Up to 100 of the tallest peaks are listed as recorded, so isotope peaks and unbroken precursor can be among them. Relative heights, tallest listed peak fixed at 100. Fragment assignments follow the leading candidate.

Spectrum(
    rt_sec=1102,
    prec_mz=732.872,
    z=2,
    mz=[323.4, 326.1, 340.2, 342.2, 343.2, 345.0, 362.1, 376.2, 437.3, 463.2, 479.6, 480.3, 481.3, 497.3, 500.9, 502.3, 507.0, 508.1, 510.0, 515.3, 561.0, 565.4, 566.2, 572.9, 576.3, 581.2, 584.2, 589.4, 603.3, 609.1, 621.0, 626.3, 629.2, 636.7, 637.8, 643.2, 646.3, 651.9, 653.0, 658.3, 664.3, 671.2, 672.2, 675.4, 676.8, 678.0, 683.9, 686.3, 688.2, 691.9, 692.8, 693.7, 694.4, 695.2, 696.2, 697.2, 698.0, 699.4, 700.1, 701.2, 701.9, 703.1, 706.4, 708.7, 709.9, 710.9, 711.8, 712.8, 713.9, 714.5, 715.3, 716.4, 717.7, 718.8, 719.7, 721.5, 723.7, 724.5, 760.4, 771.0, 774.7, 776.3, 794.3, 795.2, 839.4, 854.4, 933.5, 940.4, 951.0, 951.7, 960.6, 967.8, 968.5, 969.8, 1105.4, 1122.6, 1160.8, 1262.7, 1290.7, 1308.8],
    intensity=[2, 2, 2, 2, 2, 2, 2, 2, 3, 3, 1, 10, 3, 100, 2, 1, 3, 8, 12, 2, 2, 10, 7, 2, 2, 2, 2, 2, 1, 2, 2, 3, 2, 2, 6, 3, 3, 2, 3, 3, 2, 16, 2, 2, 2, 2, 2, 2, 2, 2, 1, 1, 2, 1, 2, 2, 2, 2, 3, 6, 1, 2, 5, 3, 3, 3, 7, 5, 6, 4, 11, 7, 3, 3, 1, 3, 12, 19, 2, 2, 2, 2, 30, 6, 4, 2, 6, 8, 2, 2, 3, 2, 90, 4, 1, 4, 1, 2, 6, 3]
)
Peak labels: y5 = 497.3; y6 +E = 626.3; y8 +PA = 794.3; y11²⁺ +GK[Acetyl]R = 589.4; b3 +[Acetyl]-MNG = 345.0; b4 +K[Acetyl] = 515.3; b5 +R = 671.2; b7 +PA = 839.4; b8 +E = 968.5; b10 +PG = 1122.6; b12 +PA = 1290.7; y5-NH3 = 480.3; y9-NH3 = 933.5; a5 = 643.2; precursor-H2O²⁺ = 723.7; y5-NH3 13C = 481.3; b5 13C = 672.2; y8 13C = 795.2
Assignment: [Acetyl]-MNGK[Acetyl]RPAEPGPAR (confidence 0.99)
Elemental formula: C61H101N21O19S | Monoisotopic mass: 1463.7303 Da | Share of listed intensity explained: 54% | Bond coverage: 8 of 12 | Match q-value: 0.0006 | Species: Homo sapiens | Precursor neutral mass: 1463.729 Da

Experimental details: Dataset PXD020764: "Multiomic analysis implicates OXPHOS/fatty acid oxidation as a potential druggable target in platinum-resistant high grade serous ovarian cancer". The sample analysed here came from Homo sapiens. Proteins were subjected to digestion with trypsin. Instrument: Orbitrap Fusion; fragmentation: CID. Expect fragment mass errors of up to 0.5 m/z.